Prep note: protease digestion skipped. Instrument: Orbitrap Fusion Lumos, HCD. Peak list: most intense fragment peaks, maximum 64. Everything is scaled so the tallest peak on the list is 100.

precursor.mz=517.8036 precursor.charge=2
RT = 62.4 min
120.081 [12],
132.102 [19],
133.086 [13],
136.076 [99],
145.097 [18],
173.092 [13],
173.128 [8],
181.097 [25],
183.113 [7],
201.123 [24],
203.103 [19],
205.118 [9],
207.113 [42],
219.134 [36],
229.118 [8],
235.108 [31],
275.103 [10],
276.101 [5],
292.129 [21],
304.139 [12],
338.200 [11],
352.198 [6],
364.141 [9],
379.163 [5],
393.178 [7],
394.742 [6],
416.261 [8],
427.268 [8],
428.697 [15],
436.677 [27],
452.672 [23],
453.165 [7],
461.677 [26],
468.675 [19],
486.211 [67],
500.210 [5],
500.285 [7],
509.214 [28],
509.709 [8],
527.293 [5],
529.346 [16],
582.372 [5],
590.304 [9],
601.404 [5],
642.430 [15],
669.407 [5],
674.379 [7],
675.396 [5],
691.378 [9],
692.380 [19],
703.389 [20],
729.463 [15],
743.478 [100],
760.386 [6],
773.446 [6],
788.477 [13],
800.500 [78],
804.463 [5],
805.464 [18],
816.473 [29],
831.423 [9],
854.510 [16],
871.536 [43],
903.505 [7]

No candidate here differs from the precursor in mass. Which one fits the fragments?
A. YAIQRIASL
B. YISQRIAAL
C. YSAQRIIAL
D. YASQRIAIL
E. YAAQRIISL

E
The counts of b and y ions that match are 7 for A, 3 for B, 3 for C, 5 for D and 12 for E.

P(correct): 99%
Ion assignments:
| m/z | ion |
|---|---|
| 132.102 | y1 |
| 136.076 | Imm-Y |
| 201.123 | y2-H2O |
| 207.113 | a2 |
| 219.134 | y2 |
| 235.108 | b2 |
| 352.198 | b6++ |
| 427.268 | y8-H2O++ |
| 590.304 | b5 |
| 601.404 | y5 |
| 675.396 | a6 |
| 703.389 | b6 |
| 729.463 | y6 |
| 788.477 | a7 |
| 800.500 | y7 |
| 816.473 | b7 |
| 854.510 | y8-NH3 |
| 871.536 | y8 |
| 903.505 | b8 |